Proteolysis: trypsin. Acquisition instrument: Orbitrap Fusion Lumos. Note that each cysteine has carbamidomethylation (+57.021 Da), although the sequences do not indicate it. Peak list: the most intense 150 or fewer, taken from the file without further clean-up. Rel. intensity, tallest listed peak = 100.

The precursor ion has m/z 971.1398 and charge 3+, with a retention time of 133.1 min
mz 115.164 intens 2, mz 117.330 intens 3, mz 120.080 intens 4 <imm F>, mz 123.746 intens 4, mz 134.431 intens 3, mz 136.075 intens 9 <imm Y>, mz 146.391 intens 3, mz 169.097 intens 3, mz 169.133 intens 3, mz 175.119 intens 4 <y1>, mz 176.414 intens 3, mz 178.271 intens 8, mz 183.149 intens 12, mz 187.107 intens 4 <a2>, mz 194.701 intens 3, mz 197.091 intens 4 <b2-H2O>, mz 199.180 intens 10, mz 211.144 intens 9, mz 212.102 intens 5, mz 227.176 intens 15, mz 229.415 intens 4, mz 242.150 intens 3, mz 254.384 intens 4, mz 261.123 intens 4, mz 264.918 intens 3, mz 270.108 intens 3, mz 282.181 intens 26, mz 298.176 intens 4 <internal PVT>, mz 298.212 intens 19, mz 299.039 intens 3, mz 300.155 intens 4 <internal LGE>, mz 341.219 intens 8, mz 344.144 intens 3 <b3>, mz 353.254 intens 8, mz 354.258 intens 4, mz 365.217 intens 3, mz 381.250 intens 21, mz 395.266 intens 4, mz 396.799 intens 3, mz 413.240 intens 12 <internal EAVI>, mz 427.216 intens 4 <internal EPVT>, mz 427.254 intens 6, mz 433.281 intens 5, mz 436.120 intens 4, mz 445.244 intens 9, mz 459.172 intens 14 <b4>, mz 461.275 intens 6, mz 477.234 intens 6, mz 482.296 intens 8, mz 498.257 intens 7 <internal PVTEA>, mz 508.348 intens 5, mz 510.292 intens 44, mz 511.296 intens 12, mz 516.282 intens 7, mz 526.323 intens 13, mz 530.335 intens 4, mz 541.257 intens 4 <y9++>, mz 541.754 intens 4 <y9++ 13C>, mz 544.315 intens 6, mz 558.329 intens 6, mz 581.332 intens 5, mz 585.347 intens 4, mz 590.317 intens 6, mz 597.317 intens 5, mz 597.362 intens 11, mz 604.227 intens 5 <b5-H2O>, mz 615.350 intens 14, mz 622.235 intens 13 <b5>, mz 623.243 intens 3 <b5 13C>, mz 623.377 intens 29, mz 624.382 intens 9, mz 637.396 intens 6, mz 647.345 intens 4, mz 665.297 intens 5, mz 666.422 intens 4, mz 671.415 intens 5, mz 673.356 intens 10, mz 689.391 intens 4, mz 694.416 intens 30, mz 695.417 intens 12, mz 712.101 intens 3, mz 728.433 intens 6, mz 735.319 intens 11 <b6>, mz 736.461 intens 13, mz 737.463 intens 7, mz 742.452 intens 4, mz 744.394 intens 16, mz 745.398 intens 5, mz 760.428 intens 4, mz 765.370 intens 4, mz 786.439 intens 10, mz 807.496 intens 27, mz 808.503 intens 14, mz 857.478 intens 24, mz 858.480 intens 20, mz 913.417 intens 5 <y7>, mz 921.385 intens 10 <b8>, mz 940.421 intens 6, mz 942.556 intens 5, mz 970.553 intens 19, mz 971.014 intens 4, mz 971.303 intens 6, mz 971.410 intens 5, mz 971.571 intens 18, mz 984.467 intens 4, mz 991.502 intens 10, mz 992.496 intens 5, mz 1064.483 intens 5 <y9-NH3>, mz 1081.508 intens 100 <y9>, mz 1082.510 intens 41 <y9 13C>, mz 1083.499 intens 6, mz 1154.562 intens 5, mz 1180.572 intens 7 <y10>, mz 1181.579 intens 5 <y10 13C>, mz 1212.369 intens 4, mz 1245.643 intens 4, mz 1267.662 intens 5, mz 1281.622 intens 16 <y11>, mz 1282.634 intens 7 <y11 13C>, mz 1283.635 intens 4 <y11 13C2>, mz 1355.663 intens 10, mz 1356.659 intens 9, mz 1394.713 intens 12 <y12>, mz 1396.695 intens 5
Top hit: [+42.0106]-TAEDYLGEPVTEAVITVPAYFNDAQR
Conf.: possible, 40%